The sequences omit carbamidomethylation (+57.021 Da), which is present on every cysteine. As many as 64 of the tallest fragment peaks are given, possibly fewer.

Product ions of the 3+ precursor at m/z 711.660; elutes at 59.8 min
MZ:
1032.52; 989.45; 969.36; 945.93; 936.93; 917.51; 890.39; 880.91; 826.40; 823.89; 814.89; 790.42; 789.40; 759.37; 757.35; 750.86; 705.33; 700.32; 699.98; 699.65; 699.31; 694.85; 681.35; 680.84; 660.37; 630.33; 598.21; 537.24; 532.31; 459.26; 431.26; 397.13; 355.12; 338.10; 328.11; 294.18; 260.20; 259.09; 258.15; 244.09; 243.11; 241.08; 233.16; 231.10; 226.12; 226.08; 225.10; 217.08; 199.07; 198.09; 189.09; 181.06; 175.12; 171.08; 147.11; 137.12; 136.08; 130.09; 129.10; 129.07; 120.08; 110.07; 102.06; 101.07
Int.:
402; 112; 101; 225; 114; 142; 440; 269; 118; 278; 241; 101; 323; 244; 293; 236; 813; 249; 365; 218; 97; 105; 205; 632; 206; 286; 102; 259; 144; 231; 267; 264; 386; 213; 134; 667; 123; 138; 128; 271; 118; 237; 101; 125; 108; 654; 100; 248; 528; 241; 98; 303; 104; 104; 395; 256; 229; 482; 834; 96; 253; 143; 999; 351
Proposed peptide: QNENEEENLDKEQTGNLK as its M+1 isotope (0.45); alternatively QNEN(deam)EEENLDKEQTGNLK (0.25); alternatively Q(deam)NENEEENLDKEQTGNLK (0.15); alternatively another sequence or form (0.15)
Source protein: ATP-dependent RNA helicase DDX24 (DDX24, Q9GZR7)
Residues: 353-370
Annotation, taking the likeliest candidate: 147.11: y1; 260.20: y2; 431.26: y4; 532.31: y5; 660.37: y6; 789.40: y7; 917.51: y8; 459.26: y8^2; 1032.52: y9; 630.33: y11^2; 694.85: y12^2; 759.37: y13^2; 823.89: y14^2; 880.91: y15^2; 243.11: b2; 129.10: y1-18; 130.09: y1-17; 258.15: y5-17^2; 750.86: y13-17^2; 814.89: y14-18^2; 936.93: y16-17^2; 225.10: b2-18; 226.08: b2-17; 355.12: b3-17; 598.21: b5-17; 969.36: b8-18; 101.07: a1; 705.33: p-18^3; 231.10: int EE-28; 241.08: int EE-18; 244.09: int NE; 259.09: int EE; 102.06: Imm-E

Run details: Sample from Homo sapiens. The sample: material: formalin-fixed paraffin-embedded tumor tissue; clinical group: diffuse large B-cell lymphoma; mixed: patient tumor and super-SILAC cell line standard; extract: tryptic peptides, strong anion exchange fractionation. Protease used: trypsin. Ion dissociation was performed by HCD.